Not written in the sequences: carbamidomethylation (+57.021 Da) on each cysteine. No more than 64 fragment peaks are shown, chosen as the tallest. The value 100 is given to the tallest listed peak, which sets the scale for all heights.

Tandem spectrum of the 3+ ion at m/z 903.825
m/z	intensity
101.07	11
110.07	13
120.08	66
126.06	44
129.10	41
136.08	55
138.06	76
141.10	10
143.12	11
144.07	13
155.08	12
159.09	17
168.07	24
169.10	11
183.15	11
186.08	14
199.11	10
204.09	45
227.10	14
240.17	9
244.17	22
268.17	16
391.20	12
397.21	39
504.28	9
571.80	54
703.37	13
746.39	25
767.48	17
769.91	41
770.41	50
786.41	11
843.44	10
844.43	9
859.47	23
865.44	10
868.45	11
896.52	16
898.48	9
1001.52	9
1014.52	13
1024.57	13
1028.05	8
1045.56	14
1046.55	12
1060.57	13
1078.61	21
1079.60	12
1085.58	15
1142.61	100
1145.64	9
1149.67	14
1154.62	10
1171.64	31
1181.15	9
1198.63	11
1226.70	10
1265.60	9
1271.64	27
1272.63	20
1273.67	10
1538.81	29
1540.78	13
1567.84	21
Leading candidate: GIKNQLIEQFPGIEPWLNQIM(ox)PK
Confidence in the match: 90%
Mods: oxidation on M21
Molecular formula: C125H197N31O34S
Calculated mass: 2708.4360 Da
Protein: Malignant T-cell-amplified sequence 1 (MCTS1, Q9ULC4)
Taxon: Homo sapiens
Neutral mass: 2708.453 Da
Peak identities: y9 = 1142.61, imm. F = 120.08, y9++ = 571.80, y13++ M+1 = 770.41, y1-H2O = 129.10, y13++ = 769.91, internal PGIE = 397.21, b10 = 1171.64, y13 = 1538.81, y10 = 1271.64, y6 = 746.39, y7 = 859.47, y2 = 244.17, b14 = 1567.84, b7 = 767.48, imm. W = 159.09, internal PGI = 268.17, b8 = 896.52, y8 = 1045.56, internal EP = 227.10, b9 = 1024.57, internal PG = 155.08, y3 = 391.20, imm. Q = 101.07, a2 = 143.12, b22-NH3++ = 1273.67, y14++ = 843.44, b10-NH3 = 1154.62, internal EP-CO = 199.11, b3-H2O++ = 141.10, y15-H2O++ = 898.48, y4 = 504.28

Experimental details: Organism(s): Homo sapiens. The protease used was trypsin. The data were collected using HCD fragmentation.